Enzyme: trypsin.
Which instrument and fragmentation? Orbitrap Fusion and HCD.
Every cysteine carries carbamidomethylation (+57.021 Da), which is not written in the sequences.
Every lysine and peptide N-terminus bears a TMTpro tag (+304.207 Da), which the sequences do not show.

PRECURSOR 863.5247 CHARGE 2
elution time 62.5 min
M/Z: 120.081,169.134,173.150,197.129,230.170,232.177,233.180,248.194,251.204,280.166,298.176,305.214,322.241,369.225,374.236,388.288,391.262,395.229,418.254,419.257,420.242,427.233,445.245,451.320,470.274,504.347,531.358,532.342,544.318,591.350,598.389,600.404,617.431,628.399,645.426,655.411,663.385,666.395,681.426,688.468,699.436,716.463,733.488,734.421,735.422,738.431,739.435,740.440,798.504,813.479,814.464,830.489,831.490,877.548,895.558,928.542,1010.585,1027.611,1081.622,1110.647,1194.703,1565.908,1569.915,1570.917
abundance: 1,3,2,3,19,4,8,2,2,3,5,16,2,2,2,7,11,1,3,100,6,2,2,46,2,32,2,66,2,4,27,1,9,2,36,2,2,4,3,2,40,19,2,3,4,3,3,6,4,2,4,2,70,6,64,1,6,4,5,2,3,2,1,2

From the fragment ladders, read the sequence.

With a charge of 2+, the precursor at m/z 863.5247 amounts to 1725.035 Da as a neutral molecule.

y ions in order from the C-terminus, measured from water plus a proton (19.018):
y1 451.320: +432.302 = K(+304.21)
y2 598.389: +147.069 = F
y3 699.436: +101.047 = T
y4 798.504: +99.068 = V
y5 895.558: +97.054 = P
y6 1010.585: +115.027 = D
y7 1081.622: +71.037 = A
y8 1194.703: +113.081 = L/I
Subtract the last y ion from the whole peptide (MH+): 531.34 = a gap consistent with A + R, or L/I + N, or Q + V, after taking off the terminal +304.21

Here is the b series, read from the N-terminus and starting from a proton (1.007):
b1 419.257: +418.250 = N with the terminal +304.21
b2 532.342: +113.085 = L/I
b3 645.426: +113.084 = L/I
b4 716.463: +71.037 = A
b5 831.490: +115.027 = D
b6 928.542: +97.052 = P
b7 1027.611: +99.069 = V
Last b ion to whole peptide (MH+, less water): 680.42 = unidentified residues

Result: NIIADPVTFK, 1725.032 Da (calculated). The ladders do not distinguish L from I.

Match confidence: very high, 99%
Fragment matches:
* 120.081 = F immonium
* 169.134 = int PV-CO
* 197.129 = int PV
* 280.166 = int PVT-H2O
* 298.176 = int PVT
* 305.214 = whole tag
* 391.262 = a1+
* 419.257 = b1+
* 445.245 = int PVTF
* 451.320 = y1+
* 504.347 = a2+
* 532.342 = b2+
* 598.389 = y2+
* 617.431 = a3+
* 628.399 = b3-NH3+
* 645.426 = b3+
* 681.426 = y3-H2O+
* 688.468 = a4+
* 699.436 = y3+
* 716.463 = b4+
* 798.504 = y4+
* 813.479 = b5-H2O+
* 814.464 = b5-NH3+
* 831.490 = b5+
* 877.548 = y5-H2O+
* 895.558 = y5+
* 928.542 = b6+
* 1010.585 = y6+
* 1027.611 = b7+
* 1081.622 = y7+
* 1110.647 = b8-H2O+
* 1194.703 = y8+